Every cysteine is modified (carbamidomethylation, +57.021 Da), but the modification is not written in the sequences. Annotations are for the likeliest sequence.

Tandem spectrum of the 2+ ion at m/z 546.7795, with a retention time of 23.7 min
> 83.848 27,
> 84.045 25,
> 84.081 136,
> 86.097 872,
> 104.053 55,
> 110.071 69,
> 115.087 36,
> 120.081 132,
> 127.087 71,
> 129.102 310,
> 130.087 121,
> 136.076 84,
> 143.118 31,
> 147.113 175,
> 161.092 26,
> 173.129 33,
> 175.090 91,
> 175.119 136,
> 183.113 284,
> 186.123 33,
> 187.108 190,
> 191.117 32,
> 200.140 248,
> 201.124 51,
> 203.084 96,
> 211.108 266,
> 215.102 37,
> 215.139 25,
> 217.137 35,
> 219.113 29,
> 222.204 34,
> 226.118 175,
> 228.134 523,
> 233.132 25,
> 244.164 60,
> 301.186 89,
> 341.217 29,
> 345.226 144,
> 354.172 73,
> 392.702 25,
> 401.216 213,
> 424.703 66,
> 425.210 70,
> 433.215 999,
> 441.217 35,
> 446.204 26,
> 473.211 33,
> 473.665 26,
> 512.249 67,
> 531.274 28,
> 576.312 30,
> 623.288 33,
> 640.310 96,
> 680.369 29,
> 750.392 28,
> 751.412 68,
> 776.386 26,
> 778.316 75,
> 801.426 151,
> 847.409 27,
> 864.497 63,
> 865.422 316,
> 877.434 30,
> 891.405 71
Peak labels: 147.113 (y1 +K), 441.217 (y3 +FM[Oxidation]), 512.249 (y4 +A), 640.310 (y5 +Q), 865.422 (y7 +PQ), 433.215 (y7^2), 228.134 (b2 +LN), 129.102 (y1-H2O), 130.087 (y1-NH3), 576.312 (y5-CH4SO), 623.288 (y5-NH3), 801.426 (y7-CH4SO), 401.216 (y7-CH4SO^2), 424.703 (y7-NH3^2), 211.108 (b2-NH3), 200.140 (a2), 191.117 (internal AF-CO), 219.113 (internal AF), 226.118 (internal PQ), 84.045 (immonium Q-NH3), 84.081 (immonium K-NH3), 86.097 (immonium L/I), 104.053 (immonium M), 120.081 (immonium F)
Candidates:
  LNPQQAFM[Oxidation]K [0.99]
Molecular formula: C48H77N13O14S
Share of listed intensity explained: 68%
Backbone bonds with an ion: 5 of 8
Species: Psylliodes chrysocephalus
Order taken from the database: L1-N2, P3-Q4, F7-M8

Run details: Sample from Psylliodes chrysocephalus. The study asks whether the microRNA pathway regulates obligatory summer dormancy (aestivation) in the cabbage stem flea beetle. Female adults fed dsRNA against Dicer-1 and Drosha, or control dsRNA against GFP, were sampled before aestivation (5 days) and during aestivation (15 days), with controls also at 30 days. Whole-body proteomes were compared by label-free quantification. The sample: material: whole body, adult females (pool of 4). The digest was prepared with trypsin. MS/MS on Q Exactive, fragmentation by HCD.